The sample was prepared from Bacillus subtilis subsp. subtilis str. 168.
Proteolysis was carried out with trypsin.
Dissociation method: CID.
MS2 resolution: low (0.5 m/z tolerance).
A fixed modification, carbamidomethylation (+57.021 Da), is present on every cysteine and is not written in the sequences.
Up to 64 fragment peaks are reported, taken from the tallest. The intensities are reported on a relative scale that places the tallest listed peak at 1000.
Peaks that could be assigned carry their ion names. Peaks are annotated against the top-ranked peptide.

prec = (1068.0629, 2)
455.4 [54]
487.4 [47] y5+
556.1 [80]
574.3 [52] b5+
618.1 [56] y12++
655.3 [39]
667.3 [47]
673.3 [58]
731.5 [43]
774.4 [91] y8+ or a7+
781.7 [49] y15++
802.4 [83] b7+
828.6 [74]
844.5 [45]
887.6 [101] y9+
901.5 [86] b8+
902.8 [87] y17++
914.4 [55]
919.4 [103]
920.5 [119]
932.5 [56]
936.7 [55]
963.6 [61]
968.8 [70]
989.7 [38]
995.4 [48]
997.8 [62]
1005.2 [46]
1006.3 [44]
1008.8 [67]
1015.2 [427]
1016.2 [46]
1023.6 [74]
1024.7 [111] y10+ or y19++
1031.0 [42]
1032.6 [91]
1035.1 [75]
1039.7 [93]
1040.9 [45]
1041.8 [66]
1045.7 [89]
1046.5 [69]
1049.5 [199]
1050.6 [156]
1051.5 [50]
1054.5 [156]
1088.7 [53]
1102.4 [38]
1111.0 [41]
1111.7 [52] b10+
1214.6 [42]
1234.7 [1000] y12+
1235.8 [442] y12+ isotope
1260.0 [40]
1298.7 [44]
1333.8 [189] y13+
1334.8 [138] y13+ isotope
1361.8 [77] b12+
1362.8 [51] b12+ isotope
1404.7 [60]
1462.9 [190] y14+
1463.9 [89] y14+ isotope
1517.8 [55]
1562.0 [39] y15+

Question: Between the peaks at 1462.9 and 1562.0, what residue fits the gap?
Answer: The spacing comes out at 99.1. That corresponds to valine (V), residue mass 99.1.

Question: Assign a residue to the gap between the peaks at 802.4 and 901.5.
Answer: The gap amounts to 99.1; the matching residue is valine (V) at residue mass 99.1.

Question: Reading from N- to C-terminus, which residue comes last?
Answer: That is lysine (K).

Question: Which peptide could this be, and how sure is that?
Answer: SEDIEVEVPIHLTGEAIGVK
How sure: confident
Other possibilities: nothing close

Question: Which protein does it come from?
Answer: General stress protein Ctc (ctc, P14194), residues 96 to 115.

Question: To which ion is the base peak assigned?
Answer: Ion: y12+. m/z: 1234.7. Corresponds to the last 12 residues (PIHLTGEAIGVK), charge 1+.